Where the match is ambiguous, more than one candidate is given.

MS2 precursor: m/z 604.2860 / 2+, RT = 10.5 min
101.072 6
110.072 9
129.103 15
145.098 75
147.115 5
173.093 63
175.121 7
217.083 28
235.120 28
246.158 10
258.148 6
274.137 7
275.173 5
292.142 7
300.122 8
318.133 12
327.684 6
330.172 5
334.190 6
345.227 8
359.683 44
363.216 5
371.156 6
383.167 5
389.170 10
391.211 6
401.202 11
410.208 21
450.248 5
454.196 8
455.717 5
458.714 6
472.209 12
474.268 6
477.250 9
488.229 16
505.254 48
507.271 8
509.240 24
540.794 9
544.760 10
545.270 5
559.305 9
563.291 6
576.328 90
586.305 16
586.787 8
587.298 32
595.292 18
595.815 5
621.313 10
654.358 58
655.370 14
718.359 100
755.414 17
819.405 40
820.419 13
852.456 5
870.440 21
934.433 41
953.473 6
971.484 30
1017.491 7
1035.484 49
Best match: TATDTPM[+15.9949]EVAR, probability 99%
Formula: C48H82N14O20S; Monoisotopic mass: 1206.5551 Da; Error: +2.0 ppm; Share of listed intensity explained: 62%; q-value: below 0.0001; Precursor neutral mass: 1206.557 Da; Residues whose order the peaks leave open: T1-A2
Ion assignments: a2 at 145.098, b2 at 173.093, y1 at 175.121, int TD at 217.083, y2 at 246.158, int TDT-H2O at 300.122, int TDT at 318.133, y6-CH4SO++ at 327.684, y3 at 345.227, y6++ at 359.683, b4-H2O at 371.156, b4 at 389.170, y7-H2O++ at 401.202, y7++ at 410.208, y8-H2O++ at 458.714, b5-H2O at 472.209, y4 at 474.268, y9-H2O++ at 509.240, y10-H2O++ at 544.760, y5 at 621.313, y6-CH4SO at 654.358, y6 at 718.359, y7-CH4SO at 755.414, y7 at 819.405, y8-CH4SO at 870.440, y8 at 934.433, y9-CH4SO at 971.484, y9 at 1035.484

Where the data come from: Derived from Desulfofundulus sp. TPOSR. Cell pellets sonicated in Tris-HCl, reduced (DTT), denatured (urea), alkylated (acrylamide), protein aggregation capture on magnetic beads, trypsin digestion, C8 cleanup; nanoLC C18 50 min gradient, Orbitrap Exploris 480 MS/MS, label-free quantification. Conditions of this sample: strain: TPOSR (DSM 110707); genome: GCF_011393055.1; material: cells; treatment: lactate (20 mM) as electron donor; time: mid-exponential phase. The digesting enzyme was trypsin. Mass spectrometer Orbitrap Exploris 480, fragmentation HCD.